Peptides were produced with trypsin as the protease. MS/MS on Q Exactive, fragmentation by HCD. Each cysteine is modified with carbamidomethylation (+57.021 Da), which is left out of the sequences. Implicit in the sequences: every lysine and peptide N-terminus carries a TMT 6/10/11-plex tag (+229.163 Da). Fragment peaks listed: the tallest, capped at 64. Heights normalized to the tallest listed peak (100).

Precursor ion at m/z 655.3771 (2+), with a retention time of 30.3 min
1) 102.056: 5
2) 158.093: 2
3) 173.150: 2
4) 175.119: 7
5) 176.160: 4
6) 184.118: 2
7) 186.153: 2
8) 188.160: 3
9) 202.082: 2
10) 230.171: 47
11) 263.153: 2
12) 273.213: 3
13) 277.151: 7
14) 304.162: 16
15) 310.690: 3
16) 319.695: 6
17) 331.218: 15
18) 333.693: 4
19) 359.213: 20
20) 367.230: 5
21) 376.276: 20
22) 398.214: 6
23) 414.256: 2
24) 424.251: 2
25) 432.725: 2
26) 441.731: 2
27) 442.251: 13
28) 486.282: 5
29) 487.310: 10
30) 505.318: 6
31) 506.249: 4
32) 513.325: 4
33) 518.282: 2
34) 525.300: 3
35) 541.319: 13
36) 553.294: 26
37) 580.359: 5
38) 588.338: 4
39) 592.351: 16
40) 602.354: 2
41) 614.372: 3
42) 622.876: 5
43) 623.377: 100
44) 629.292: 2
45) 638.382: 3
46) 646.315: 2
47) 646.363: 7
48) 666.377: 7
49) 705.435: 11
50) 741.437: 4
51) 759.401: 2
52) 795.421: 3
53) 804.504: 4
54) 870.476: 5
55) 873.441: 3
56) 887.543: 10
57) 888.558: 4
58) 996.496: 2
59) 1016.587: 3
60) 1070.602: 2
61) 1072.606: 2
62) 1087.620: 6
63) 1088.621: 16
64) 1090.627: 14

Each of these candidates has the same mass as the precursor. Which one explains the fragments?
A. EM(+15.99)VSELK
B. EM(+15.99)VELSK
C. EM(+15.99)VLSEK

The answer is C. b and y ions with a match: 5 for A, 5 for B and 7 for C.

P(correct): 99%
What each peak is: 102.06 is E immonium; 230.17 is intact tag; 331.22 is a1; 359.21 is b1; 376.28 is y1; 442.25 is b2-CH4SO; 487.31 is y2-H2O; 505.32 is y2; 506.25 is b2; 541.32 is b3-CH4SO; 592.35 is y3; 623.38 is precursor-CH4SO^2; 705.44 is y4; 741.44 is b5-CH4SO; 804.50 is y5; 870.48 is b6-CH4SO; 887.54 is y6-CH4SO